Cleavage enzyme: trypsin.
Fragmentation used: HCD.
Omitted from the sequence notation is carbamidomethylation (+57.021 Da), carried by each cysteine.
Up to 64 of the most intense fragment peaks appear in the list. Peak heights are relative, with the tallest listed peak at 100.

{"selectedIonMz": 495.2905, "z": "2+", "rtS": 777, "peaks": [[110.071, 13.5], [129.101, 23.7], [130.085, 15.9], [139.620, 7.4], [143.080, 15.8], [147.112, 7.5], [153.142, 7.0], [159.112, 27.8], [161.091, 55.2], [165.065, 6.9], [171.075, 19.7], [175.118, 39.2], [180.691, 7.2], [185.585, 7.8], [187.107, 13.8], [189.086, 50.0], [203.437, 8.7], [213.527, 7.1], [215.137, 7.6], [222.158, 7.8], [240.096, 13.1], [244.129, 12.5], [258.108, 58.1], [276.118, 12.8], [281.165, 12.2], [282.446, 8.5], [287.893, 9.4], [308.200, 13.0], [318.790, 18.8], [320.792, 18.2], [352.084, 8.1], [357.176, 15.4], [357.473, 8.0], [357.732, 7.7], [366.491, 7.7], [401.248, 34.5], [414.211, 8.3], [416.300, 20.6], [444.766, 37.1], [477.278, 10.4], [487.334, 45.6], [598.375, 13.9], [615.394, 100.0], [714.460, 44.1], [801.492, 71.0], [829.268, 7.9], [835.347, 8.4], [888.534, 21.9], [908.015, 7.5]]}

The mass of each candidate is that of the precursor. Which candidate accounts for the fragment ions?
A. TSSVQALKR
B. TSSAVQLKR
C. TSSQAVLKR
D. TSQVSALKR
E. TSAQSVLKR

The peptide is TSSVQALKR (A).

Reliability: firm
Assignments: 175.118 y1; 416.300 y3; 487.334 y4; 615.394 y5; 308.200 y5^2+; 714.460 y6; 357.732 y6^2+; 801.492 y7; 401.248 y7^2+; 888.534 y8; 444.766 y8^2+; 189.086 b2; 276.118 b3; 171.075 b2-18; 258.108 b3-18; 357.176 b4-18; 161.091 a2; 159.112 SV-28 internal; 187.107 SV internal